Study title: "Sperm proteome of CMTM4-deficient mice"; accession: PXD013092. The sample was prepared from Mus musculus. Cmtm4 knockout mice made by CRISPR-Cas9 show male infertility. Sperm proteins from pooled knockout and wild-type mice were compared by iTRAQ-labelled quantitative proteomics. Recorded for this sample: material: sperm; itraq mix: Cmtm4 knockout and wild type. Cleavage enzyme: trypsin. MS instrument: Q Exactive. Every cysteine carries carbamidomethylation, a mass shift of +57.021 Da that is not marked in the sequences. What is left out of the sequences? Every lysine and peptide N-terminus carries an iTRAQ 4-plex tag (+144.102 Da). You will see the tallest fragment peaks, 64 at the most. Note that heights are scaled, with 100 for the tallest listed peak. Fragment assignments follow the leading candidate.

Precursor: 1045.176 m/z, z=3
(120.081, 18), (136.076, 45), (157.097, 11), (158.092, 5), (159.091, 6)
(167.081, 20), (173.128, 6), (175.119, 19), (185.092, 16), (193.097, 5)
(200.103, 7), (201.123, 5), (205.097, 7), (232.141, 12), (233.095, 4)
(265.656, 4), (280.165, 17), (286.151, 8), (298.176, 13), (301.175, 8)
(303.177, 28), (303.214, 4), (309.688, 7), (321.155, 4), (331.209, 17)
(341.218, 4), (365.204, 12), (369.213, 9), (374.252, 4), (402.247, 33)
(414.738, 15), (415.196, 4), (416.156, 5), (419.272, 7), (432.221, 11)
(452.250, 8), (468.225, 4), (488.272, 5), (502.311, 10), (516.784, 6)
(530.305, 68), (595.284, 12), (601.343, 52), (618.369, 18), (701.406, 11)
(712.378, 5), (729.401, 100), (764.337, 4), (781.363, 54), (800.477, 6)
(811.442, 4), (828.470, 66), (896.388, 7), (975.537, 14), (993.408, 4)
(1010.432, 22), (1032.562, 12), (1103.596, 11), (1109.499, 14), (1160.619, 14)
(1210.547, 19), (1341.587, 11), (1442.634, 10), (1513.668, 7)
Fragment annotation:
- 175.119: y1
- 303.177: y2
- 432.221: y3
- 595.284: y4
- 781.363: y5
- 896.388: y6
- 1010.432: y7
- 1109.499: y8
- 1210.547: y9
- 1341.587: y10
- 1442.634: y11
- 1513.668: y12
- 232.141: b1
- 331.209: b2
- 402.247: b3
- 530.305: b4
- 601.343: b5
- 729.401: b6
- 828.470: b7
- 975.537: b8
- 1032.562: b9
- 1103.596: b10
- 1160.619: b11
- 158.092: y1-NH3
- 286.151: y2-NH3
- 415.196: y3-NH3
- 764.337: y5-NH3
- 993.408: y7-NH3
- 712.378: b6-NH3
- 811.442: b7-NH3
- 303.214: a2
- 374.252: a3
- 502.311: a4
- 701.406: a6
- 800.477: a7
- 157.097: PS-CO internal
- 167.081: PS-H2O internal
- 173.128: SL-CO internal
- 185.092: PS internal
- 200.103: AQ internal
- 201.123: SL internal
- 205.097: FG internal
- 233.095: TM internal
- 280.165: PSL-H2O internal
- 298.176: PSL internal
- 369.213: PSLA internal
- 416.156: NDW internal
- 120.081: immonium F
- 136.076: immonium Y
- 159.091: immonium W
Sequence: SVAQAQVFGAGYPSLATMTVNDWYEQR
P(correct): 0.99
Molecular formula: C137[13C]3H209N36[15N]O43S
Monoisotopic mass: 3132.5097 Da
Intensity explained: 89%
Cleavages seen: 23 of 26
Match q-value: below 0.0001
Protein's organism: Mus musculus
Neutral mass: 3132.506 Da
Order not fixed by the main ion series: Y12-L15